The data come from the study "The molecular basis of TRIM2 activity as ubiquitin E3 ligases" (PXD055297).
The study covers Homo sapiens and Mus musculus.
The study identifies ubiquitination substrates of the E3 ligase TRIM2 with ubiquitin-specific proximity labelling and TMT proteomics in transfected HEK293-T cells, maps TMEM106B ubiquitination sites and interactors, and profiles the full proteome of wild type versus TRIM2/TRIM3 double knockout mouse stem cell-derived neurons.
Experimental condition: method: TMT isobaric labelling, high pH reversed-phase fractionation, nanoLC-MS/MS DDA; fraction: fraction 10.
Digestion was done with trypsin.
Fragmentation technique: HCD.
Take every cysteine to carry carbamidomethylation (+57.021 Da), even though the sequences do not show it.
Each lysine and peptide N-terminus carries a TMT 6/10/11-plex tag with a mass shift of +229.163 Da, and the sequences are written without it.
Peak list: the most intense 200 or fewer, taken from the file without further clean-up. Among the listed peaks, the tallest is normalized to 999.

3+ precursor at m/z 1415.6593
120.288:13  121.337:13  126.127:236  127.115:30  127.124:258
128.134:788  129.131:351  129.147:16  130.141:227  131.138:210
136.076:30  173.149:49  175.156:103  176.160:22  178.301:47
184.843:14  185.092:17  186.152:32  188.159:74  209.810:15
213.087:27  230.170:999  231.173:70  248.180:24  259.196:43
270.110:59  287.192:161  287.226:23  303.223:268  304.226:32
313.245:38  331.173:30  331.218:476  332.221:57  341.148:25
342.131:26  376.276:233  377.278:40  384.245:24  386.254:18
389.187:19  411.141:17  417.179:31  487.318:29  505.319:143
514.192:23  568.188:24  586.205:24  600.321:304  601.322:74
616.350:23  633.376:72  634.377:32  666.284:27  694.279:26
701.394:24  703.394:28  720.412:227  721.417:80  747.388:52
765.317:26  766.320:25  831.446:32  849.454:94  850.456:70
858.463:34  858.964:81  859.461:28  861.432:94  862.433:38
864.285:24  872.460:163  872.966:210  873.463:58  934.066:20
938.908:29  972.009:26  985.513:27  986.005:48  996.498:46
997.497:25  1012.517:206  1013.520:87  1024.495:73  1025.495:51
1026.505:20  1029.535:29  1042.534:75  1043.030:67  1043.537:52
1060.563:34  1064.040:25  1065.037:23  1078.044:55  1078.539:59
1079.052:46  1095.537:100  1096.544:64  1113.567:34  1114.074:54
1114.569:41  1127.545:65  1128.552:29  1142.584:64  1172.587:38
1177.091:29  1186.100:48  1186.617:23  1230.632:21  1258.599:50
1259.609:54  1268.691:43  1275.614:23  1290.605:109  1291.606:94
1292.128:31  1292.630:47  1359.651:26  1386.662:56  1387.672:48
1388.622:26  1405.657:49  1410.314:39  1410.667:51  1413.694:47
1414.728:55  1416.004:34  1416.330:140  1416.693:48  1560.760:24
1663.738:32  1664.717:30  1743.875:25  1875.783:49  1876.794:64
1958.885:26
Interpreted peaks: [(126.127, "reporter"), (127.124, "reporter"), (128.134, "reporter"), (129.131, "reporter"), (130.141, "reporter"), (131.138, "reporter"), (136.076, "Imm-Y"), (185.092, "int SP"), (213.087, "int PD"), (230.170, "intact tag"), (231.173, "intact tag isotope"), (270.110, "int PGD"), (303.223, "a1"), (304.226, "a1 isotope"), (331.218, "b1"), (332.221, "b1 isotope"), (341.148, "int PEN"), (342.131, "int PDE"), (376.276, "y1"), (377.278, "y1 isotope"), (417.179, "int PGDF"), (505.319, "y2"), (600.321, "b4"), (601.322, "b4 isotope"), (616.350, "y3-NH3"), (633.376, "y3"), (634.377, "y3 isotope"), (720.412, "y4"), (721.417, "y4 isotope"), (747.388, "b5"), (831.446, "y5-H2O"), (849.454, "y5"), (850.456, "y5 isotope"), (861.432, "b6"), (862.433, "b6 isotope"), (872.460, "b11++"), (872.966, "b11++ isotope"), (873.463, "b11++ 2nd isotope"), (985.513, "b13++"), (996.498, "a7"), (997.497, "a7 isotope"), (1012.517, "y6"), (1013.520, "y6 isotope"), (1024.495, "b7"), (1025.495, "b7 isotope"), (1026.505, "b7 2nd isotope"), (1042.534, "b14++"), (1043.030, "b14++ isotope"), (1043.537, "b14++ 2nd isotope"), (1078.044, "b15++"), (1078.539, "b15++ isotope"), (1095.537, "b8"), (1096.544, "b8 isotope"), (1113.567, "b16++"), (1114.074, "b16++ isotope"), (1114.569, "b16++ 2nd isotope"), (1127.545, "y7"), (1128.552, "y7 isotope"), (1177.091, "b18-NH3++"), (1258.599, "b9"), (1259.609, "b9 isotope"), (1290.605, "y8"), (1291.606, "y8 isotope"), (1386.662, "b10"), (1387.672, "b10 isotope"), (1388.622, "y9-NH3"), (1663.738, "y11"), (1875.783, "y13"), (1876.794, "y13 isotope")]
Call: TPGDFNYAYQKPENAAGSPDEEDYDYESQEK, 99%
Formula: C178[13C]12H273N40[15N]3O67; Backbone bonds with an ion: 23 of 30; From protein: Microtubule-associated protein 1B (Map1b, P14873); Species: Mus musculus; Order not fixed by the main ion series: P2-D4, P12-E13, G17-S18, P19-D20, E21-D23